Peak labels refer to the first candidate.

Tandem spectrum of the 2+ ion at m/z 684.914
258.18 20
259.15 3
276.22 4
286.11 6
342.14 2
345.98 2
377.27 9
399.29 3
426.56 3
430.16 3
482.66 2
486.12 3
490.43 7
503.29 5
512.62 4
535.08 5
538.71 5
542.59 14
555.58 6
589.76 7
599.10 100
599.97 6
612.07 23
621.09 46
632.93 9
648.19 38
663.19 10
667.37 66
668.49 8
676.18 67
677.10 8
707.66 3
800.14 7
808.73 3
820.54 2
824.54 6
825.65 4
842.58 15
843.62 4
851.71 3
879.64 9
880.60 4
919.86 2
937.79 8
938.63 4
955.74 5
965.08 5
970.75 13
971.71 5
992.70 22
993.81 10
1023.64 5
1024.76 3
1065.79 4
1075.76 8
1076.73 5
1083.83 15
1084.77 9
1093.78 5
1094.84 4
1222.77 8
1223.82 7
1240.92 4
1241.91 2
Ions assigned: {"y2": 276.22, "y3": 377.27, "y4": 490.43, "y7": 842.58, "y8": 970.75, "y9": 1083.83, "y9(2+)": 542.59, "y10(2+)": 599.10, "b3": 399.29, "b7": 879.64, "b8": 992.70, "b9": 1093.78, "b10": 1222.77, "b10(2+)": 612.07, "y7-H2O": 824.54, "b9-H2O": 1075.76, "a2 or y2-H2O": 258.18, "precursor-H2O(2+)": 676.18, "y7+i": 843.62, "b7+i": 880.60, "y8+i": 971.71, "b8+i": 993.81, "y9+i": 1084.77, "b9+i": 1094.84, "b10+i": 1223.82}
ID: (+57.02)-DILKRPVITEK
Certainty: 0.90
PTMs: carbamidomethylation on the N-terminus
Chemical formula: C61H109N17O18
Monoisotopic mass: 1367.8137 Da
Explained intensity: 55%
Bonds covered: 8 of 10
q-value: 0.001
Source protein: Large ribosomal subunit protein uL23 (rplW, A6QJ90)
Location: 5-15
Organism: Staphylococcus aureus
Neutral mass: 1367.813 Da
Stretches of unproven order: R5-V7

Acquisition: organism=Staphylococcus aureus subsp. aureus str. Newman. Conditions of this sample: strain: Newman; material: cells; medium: chemically defined medium without methionine; treatment: methionine addition after methionine deprivation; dose: 10 mM methionine. The protease here was trypsin. Expect fragment mass errors of up to 0.5 m/z.